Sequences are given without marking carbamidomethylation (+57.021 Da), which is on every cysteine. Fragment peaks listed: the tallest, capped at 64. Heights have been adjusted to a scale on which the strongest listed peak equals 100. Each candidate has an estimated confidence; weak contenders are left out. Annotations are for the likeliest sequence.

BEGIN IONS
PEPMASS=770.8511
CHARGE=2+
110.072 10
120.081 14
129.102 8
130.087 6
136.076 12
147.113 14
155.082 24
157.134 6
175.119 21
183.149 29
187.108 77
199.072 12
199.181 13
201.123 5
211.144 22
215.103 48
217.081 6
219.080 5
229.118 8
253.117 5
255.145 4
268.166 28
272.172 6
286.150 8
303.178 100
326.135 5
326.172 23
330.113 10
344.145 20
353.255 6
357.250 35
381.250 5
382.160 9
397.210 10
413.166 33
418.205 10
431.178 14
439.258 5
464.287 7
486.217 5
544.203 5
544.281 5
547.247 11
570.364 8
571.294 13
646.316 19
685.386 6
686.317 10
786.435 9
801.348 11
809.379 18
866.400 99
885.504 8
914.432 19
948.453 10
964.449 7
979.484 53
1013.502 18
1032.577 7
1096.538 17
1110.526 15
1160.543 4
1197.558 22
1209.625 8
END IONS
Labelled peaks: 175.119 = y1+, 303.178 = y2+, 418.205 = y3+, 547.247 = y4+, 646.316 = y5+, 809.379 = y6+, 866.400 = y7+, 979.484 = y8+, 1110.526 = y9+, 1197.558 = y10+, 215.103 = b2+, 344.145 = b3+, 431.178 = b4+, 286.150 = y2-NH3+, 326.135 = b3-H2O+, 413.166 = b4-H2O+, 544.203 = b5-H2O+, 187.108 = a2+, 199.072 = int ES-H2O, 201.123 = int VE-CO, 217.081 = int ES, 219.080 = int SM, 229.118 = int VE, 136.076 = Y immonium
Proposed sequence: DVESMLGYVEDQR - almost certain
Mods: none
Chemical formula: C64H101N17O25S
Monoisotopic mass: 1539.6875 Da
Error: +0.1 ppm
Share of listed intensity explained: 57%
Bond coverage: 11 of 12
Precursor neutral mass: 1539.688 Da

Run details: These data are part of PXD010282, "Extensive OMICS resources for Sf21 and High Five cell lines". Organisms in this study: Spodoptera frugiperda and Trichoplusia ni. Sample conditions: strain: Sf21; material: cells; extract: tryptic peptides, high pH reversed-phase prefractionated; method: MaxQuant Andromeda peak list, HCD FTMS. Digestion: trypsin. The peak lists were processed by MaxQuant, which moves fragments of known charge to their 1+ m/z.